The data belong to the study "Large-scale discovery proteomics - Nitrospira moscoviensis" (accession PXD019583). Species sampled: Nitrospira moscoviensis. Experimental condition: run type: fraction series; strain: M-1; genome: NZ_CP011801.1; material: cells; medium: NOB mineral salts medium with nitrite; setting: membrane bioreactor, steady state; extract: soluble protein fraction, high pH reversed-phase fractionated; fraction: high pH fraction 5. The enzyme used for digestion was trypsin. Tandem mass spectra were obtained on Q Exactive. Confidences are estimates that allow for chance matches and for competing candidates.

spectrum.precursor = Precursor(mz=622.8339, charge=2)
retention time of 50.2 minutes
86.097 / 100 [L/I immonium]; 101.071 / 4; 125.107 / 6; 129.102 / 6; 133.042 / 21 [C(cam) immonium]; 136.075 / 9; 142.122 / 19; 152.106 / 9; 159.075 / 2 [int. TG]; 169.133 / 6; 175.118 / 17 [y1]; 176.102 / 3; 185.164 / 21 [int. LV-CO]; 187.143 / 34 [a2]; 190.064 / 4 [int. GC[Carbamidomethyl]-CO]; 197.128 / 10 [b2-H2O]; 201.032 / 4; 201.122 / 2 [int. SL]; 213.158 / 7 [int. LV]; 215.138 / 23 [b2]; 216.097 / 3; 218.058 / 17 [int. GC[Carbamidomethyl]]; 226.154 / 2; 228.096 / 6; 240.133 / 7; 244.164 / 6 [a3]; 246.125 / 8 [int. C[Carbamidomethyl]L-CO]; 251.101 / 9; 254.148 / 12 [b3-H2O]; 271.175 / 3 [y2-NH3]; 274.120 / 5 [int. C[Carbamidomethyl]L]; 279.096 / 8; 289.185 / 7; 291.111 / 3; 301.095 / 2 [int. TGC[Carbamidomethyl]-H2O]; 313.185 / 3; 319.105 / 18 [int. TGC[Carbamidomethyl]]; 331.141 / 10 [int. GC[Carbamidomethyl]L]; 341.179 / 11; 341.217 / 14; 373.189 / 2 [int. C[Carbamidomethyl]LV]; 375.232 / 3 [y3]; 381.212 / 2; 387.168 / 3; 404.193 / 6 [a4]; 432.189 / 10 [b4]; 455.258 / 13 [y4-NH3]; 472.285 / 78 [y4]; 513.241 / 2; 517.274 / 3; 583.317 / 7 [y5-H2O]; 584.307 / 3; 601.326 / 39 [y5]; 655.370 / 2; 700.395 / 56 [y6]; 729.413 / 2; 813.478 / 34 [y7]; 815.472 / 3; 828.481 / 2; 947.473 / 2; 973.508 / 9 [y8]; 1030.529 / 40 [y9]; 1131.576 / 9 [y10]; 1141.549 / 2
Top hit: LTGC[Carbamidomethyl]LVEPSLR
ID confidence: 99%
Mods: carbamidomethylation on C4
Molecular formula: C53H93N15O17S
Calculated mass: 1243.6595 Da
Bonds covered: 9 of 10
Protein's organism: Nitrospira moscoviensis
Precursor neutral mass: 1243.653 Da
Order not fixed by the main ion series: S9-L10